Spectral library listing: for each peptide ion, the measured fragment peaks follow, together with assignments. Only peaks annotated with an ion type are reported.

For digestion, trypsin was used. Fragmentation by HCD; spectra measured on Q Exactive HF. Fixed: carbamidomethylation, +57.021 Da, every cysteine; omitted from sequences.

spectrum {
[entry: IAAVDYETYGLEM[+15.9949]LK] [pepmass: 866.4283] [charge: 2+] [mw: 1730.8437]
143.118/16 [internal AV-CO]|147.113/8 [y1+]|157.134/23 [a2+]|171.113/6 [internal AV]|185.128/64 [b2+]|256.165/100 [b3+]|260.198/6 [y2+]|286.140/21 [internal AVD]
327.238/27 [a4+]|355.234/15 [b4+]|357.177/7 [internal AAVD]|407.232/7 [y3+]|463.222/4 [internal YGLE]|470.259/13 [b5+]|536.278/8 [y4+]|642.384/6 [y6-CH4SO+]
706.379/25 [y6+]|869.447/15 [y7+]|906.494/5 [y8-CH4SO+]|970.481/30 [y8+]|1099.533/21 [y9+]|1262.599/26 [y10+]|1377.632/47 [y11+]
}
Match confidence: 99%

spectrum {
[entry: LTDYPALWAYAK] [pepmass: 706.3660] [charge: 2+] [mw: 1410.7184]
129.102/6 [y1-H2O+]|130.086/2 [y1-NH3+]|136.076/24 [immonium Y]|147.113/7 [y1+]|159.092/2 [immonium W]|169.097/3 [internal PA]|187.144/37 [a2+]|197.129/12 [b2-H2O+]
215.139/29 [b2+]|217.081/2 [internal TD]|218.150/7 [y2+]|251.103/14 [internal DY-CO]|279.098/2 [internal DY]|282.182/5 [internal PAL]|312.155/44 [b3-H2O+]|330.166/60 [b3+]
371.208/2 [internal ALW]|380.145/5 [internal TDY]|381.212/11 [y3+]|452.249/16 [y4+]|460.255/16 [y8++]|465.233/20 [a4+]|493.229/2 [b4+]|539.295/9 [internal PALWA]
541.787/6 [y9++]|638.330/16 [y5+]|751.412/6 [y6+]|822.448/8 [y7+]|919.504/100 [y8+]|1197.591/34 [y10+]|1298.640/8 [y11+]
}
Match confidence: 99%